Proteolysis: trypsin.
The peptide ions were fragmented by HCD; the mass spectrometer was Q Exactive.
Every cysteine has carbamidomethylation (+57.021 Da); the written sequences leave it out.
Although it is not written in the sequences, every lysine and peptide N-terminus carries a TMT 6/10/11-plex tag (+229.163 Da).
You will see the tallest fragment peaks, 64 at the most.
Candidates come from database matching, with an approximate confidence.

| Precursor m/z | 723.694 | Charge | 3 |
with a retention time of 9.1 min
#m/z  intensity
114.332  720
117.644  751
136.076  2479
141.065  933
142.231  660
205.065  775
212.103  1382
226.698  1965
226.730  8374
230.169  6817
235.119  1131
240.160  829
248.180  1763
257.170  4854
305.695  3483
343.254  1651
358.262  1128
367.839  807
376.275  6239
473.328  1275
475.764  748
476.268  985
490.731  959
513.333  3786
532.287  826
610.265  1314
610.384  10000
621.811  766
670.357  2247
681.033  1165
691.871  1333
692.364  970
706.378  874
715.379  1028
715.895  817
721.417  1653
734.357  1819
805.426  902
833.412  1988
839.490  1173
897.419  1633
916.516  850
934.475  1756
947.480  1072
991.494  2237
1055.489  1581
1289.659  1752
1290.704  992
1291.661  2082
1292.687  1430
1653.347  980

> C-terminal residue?
Residue: lysine (K).

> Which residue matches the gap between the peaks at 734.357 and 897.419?
A difference of 163.062 is observed; it matches tyrosine (Y), residue mass 163.063.

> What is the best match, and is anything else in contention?
M(ox)VEEYTGM(ox)QTQPHK (high)

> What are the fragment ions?
136.076 imm(Y), 205.065 int GM(ox), 230.169 intact tag, 235.119 int PH, 257.170 y2²⁺, 305.695 y3²⁺, 358.262 y1-H2O, 376.275 y1, 475.764 y6-NH3²⁺, 476.268 b2, 513.333 y2, 610.384 y3, 670.357 b4-CH4SO, 721.417 y4-NH3, 734.357 b4, 833.412 b5-CH4SO, 839.490 y5, 897.419 b5, 934.475 b6-CH4SO, 991.494 b7-CH4SO, 1055.489 b7